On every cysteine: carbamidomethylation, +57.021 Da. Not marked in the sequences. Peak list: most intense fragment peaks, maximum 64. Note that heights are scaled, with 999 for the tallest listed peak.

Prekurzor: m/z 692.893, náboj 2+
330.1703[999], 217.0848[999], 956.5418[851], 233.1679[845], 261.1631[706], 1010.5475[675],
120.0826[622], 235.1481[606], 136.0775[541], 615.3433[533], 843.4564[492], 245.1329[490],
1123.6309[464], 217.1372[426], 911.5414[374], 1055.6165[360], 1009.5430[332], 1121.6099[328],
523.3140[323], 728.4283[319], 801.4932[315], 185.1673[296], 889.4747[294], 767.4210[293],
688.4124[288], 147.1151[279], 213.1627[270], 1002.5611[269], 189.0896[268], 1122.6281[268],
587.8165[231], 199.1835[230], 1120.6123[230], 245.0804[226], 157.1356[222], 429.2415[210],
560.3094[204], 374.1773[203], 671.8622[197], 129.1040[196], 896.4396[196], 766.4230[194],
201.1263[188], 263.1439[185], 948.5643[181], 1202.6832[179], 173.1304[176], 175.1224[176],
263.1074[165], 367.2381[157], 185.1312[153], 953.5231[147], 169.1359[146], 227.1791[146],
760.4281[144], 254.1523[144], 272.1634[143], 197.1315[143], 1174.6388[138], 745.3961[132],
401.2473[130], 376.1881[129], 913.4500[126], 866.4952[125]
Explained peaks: b3 = 330.17; b2 = 217.08; y8 = 956.54; y5 = 615.34; y7 = 843.46; y9 = 1055.62; y6 = 728.43; y1 = 147.12; a2 = 189.09; b4 = 429.24; y1-H2O = 129.10; a4 = 401.25
Proposed sequence: SEIVLDLPEIEK (50%) / SELVLDLPEIEK (50%)
The I/L forms fit the peaks equally well.
Observed mass: 1383.771 Da

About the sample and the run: Conditions of this sample: material: bacterial cells; medium: meat simulation medium; time: exponential growth phase. Digestion: trypsin. Fragment spectra were generated by HCD and measured on Q Exactive HF-X.